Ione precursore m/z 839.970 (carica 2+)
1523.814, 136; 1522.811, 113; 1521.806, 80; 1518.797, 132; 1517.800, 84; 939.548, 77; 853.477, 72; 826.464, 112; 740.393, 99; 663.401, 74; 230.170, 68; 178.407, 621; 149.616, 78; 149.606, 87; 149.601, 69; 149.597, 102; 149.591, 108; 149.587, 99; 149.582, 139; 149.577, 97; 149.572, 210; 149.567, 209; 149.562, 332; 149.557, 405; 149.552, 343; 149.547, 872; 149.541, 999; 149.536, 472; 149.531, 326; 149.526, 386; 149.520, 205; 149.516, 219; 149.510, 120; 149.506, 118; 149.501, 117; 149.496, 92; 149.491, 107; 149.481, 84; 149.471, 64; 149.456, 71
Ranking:
* [TMTpro]-GTTVYLC[Carbamidomethyl]EK[TMTpro], 90%
Molecular formula: C62[13C]14H125N13[15N]4O22S | Explained intensity: 5% | From protein: Exosome complex exonuclease RRP44 (DIS3, Q9Y2L1) | Location: 527-535 | Observed mass: 1677.925 Da | Residues the ladder does not order: G1-V4, C7-K9
Peaks accounted for: 740.393 is y3 +C[Carbamidomethyl]EK[TMTpro] | 853.477 is y4 +L | 663.401 is b4 | 826.464 is b5 +Y | 939.548 is b6 +L

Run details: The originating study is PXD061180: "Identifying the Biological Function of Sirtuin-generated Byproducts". Taxonomy: Homo sapiens. Enzymatic digestion was performed using trypsin. Spectra were recorded on Orbitrap Fusion Lumos using HCD fragmentation.